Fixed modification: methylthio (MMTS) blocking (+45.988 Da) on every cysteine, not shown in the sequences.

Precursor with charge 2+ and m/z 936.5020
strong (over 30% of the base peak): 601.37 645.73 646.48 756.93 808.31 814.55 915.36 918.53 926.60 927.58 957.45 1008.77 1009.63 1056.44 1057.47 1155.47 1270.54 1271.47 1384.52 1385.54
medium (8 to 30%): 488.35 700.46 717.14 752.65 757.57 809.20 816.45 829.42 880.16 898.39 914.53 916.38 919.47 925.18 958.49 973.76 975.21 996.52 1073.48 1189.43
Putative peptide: LMDKNDVVQEVLAIER
How sure: near certain
Formula: C80H138N22O27S
Calculated mass: 1870.9822 Da
Explained intensity: 62%
From protein: Selenoprotein F (BEMITA_LOCUS2980, A0A9P0F0S9)
Species: Bemisia tabaci
Stretches of unproven order: L12-R16
Labelled peaks:
1056.44,y9
957.45,y8
1384.52,y12
927.58,parent-H2O 2+
814.55,y14 2+
1155.47,y10
915.36,b8
1057.47,y9 isotope
1271.47,b11
1385.54,y12 isotope
1270.54,y11
756.93,y13 2+
601.37,y5
816.45,b7
488.35,y4 or b4
829.42,y7
700.46,y6
880.16,y15 2+
958.49,y8 isotope
717.14,b6
916.38,b8 isotope
898.39,b8-NH3

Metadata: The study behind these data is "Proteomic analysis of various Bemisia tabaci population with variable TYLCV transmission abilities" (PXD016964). Species: Bemisia tabaci. Adults ground in liquid nitrogen, TCA-acetone precipitation, urea solubilisation, DTT reduction, MMTS blocking, trypsin digestion, SPE desalting; nanoLC C18 on LTQ Orbitrap Velos, top-10 DDA, triplicate injections with blanks. Sample details: material: whole adult insects; medium: cotton seedlings. The peptides come from proteins digested with trypsin. Measured on LTQ Orbitrap Velos. Low-resolution MS/MS; allow 0.5 m/z on fragment masses.